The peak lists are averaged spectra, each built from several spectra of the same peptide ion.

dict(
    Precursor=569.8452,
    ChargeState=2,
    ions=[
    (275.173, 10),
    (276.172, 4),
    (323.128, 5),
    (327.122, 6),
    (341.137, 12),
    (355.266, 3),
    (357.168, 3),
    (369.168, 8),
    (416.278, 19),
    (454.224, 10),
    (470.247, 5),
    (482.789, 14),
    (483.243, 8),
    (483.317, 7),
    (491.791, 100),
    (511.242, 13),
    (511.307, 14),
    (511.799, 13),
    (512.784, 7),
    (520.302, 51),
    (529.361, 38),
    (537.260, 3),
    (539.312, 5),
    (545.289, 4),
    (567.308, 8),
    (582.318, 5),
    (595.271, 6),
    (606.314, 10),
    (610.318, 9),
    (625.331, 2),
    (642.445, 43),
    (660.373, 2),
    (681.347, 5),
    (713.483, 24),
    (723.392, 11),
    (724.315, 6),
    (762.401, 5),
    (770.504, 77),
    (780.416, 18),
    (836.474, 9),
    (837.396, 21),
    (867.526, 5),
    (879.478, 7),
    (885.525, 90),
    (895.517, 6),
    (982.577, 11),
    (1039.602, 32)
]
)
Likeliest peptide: VGPDGALLGVIK - 99%
Chemical formula: C52H91N13O15
Calculated mass: 1137.6758 Da
Explained intensity: 76%
Stretches of unproven order: I11-K12
Fragment ions:
491.791 y10++
885.525 y9
770.504 y8
520.302 y11++
642.445 y6
529.361 y5
1039.602 y11
713.483 y7
416.278 y4
780.416 b9
482.789 y10-H2O++
341.137 int PDGA
982.577 y10
723.392 b8
454.224 int PDGAL
567.308 int PDGALL
369.168 b4
879.478 b10
327.122 int GPDG
762.401 b9-H2O
357.168 int DGAL

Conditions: Source species: Zea mays. Which fragmentation method? CID.